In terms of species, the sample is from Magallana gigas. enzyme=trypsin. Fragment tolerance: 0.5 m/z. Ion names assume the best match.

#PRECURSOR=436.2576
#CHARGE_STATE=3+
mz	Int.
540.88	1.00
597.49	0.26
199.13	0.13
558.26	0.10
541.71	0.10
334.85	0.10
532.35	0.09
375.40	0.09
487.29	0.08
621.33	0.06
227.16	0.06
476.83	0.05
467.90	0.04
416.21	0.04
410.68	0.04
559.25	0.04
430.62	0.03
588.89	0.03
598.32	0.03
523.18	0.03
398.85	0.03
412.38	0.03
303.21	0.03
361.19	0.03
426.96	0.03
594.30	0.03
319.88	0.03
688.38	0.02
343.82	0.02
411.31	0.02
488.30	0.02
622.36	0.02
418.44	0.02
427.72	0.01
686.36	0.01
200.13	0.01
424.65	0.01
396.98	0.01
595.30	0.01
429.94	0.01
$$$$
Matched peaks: a2 = 199.13, b2 = 227.16, y2 = 303.21, y6++ = 343.82, b6++ = 375.40, b7++ = 410.68, y7++ = 412.38, y3 = 416.21, y8++ = 476.83, y4 = 487.29, y4 isotope = 488.30, y9++ = 540.88, y5 = 558.26, y5 isotope = 559.25, y10++ = 597.49, b5 = 621.33, b5 isotope = 622.36, y6 = 686.36
Shortlist:
#1 IIKEHQAAIQR: firm
Formula: C57H99N19O16
Monoisotopic mass: 1305.7517 Da
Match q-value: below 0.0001
Order not fixed by the main ion series: Q10-R11